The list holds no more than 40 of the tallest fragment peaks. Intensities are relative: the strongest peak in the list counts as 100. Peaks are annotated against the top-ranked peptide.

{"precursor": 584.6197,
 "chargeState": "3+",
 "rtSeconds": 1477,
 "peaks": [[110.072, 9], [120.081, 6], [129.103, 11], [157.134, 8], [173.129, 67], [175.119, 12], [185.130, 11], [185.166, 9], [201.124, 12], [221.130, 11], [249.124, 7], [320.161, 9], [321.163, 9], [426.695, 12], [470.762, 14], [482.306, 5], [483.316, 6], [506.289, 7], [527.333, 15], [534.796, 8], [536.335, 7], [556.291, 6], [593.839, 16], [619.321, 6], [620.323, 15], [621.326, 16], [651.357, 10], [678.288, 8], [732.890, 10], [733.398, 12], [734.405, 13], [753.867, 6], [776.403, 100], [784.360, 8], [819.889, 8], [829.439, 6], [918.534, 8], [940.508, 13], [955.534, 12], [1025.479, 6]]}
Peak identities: y1 +R at 175.119, y8 at 829.439, y14++ at 678.288, y16++ +VL at 784.360, y17++ +A at 819.889, b2 +IA at 185.130, a2 at 157.134
Likeliest peptide: IAVLTSGGDAPGMNAAIR with a calcium ion in place of two protons (+37.947 Da) (unlocalised)
Conf.: 0.40
Measured neutral mass: 1750.837 Da

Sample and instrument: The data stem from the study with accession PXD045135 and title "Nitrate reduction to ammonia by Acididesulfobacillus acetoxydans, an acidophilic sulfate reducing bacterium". This one is from Acididesulfobacillus acetoxydans. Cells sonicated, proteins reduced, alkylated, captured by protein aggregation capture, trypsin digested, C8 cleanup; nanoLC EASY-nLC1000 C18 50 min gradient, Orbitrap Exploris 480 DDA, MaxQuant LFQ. Sample conditions: strain: DSM 29876; material: cells; medium: anoxic basal medium with glycerol and yeast extract; time: mid-exponential phase; treatment: nitrate as electron acceptor (20 mM nitrate). Proteins were subjected to digestion with trypsin. Instrument and fragmentation method: Orbitrap Exploris 480, HCD.